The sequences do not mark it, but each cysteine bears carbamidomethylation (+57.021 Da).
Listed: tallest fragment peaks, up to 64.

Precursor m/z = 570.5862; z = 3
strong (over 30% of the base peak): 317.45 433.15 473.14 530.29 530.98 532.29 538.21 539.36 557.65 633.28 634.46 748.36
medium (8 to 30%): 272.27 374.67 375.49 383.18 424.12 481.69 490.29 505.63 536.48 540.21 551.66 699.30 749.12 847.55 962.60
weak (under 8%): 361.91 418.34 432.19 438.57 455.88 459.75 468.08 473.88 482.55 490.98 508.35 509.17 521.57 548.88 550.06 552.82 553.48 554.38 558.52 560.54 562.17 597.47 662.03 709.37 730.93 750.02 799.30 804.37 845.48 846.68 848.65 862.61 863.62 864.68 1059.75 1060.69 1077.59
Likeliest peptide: NT[+79.9663]GRVSPAVDPPS[+79.9663]PR
Probability: 0.50
Not ruled out: NTGRVS[+79.9663]PAVDPPS[+79.9663]PR (prob. 0.45)
Organism: Arabidopsis thaliana
Peaks accounted for, assuming the first:
272.27	y2
536.48	y4
633.28	y5
317.45	y5^2
748.36	y6
374.67	y6^2
847.55	y7
508.35	y9^2
551.66	y10^2
962.60	b9
481.69	b9^2
1077.59	b10
539.36	b10^2
597.47	b6-98
845.48	b8-18
383.18	b8-98^2
864.68	b9-98
433.15	b9-98^2
490.29	b10-98^2
424.12	y7^2 or b8-17^2
699.30	y13-18^2 or y13-17^2
538.21	prec-98^3
634.46	y5 isotope
848.65	y7 isotope

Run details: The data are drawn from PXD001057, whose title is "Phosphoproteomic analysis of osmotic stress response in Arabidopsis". organism=Arabidopsis thaliana. Sample details: strain: Columbia-0; genotype: wild type; time: 10 d growth, 5 min treatment; medium: modified Murashige and Skoog liquid medium with 1% sucrose; extract: soluble fraction, phosphopeptides enriched by TiO2; fraction: SCX fraction 6. The experiment used LTQ Orbitrap as its mass spectrometer. Fragment masses are of low resolution, good to about 0.5 m/z.